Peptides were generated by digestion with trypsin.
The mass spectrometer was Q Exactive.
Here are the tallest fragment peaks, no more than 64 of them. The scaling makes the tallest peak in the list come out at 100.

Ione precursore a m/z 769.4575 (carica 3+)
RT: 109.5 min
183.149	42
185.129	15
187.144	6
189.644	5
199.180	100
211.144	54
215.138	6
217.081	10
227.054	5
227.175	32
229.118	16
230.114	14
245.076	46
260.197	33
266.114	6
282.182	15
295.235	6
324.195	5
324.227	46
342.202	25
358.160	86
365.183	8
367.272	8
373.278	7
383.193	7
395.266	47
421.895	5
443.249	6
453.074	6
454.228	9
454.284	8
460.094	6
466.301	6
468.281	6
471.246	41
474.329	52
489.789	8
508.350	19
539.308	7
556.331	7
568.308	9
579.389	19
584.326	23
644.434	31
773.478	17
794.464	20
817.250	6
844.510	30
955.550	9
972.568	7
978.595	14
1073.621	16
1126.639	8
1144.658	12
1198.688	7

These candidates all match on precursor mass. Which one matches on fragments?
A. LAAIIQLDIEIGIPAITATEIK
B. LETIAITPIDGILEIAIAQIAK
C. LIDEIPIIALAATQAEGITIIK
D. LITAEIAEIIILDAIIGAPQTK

Choice C, LIDEIPIIALAATQAEGITIIK.

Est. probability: 99%
Annotation: 260.197 y2 +IK; 373.278 y3 +I; 187.144 y3^2; 474.329 y4 +T; 644.434 y6 +GI; 773.478 y7 +E; 844.510 y8 +A; 972.568 y9 +Q; 1073.621 y10 +T; 1144.658 y11 +A; 227.175 b2 +LI; 342.202 b3 +D; 471.246 b4 +E; 584.326 b5 +I; 794.464 b7 +PI; 978.595 b9 +IA; 955.550 y9-NH3; 1126.639 y11-H2O; 324.195 b3-H2O; 199.180 a2; 443.249 a4; 556.331 a5; 183.149 int. IP-CO; 185.129 int. IA; 211.144 int. IP; 215.138 int. IT; 217.081 int. DE-CO; 229.118 int. ID; 230.114 int. TQ; 245.076 int. DE; 324.227 int. IPI; 358.160 int. IDE; 395.266 int. PIIA; 508.350 int. PIIAL; 579.389 int. PIIALA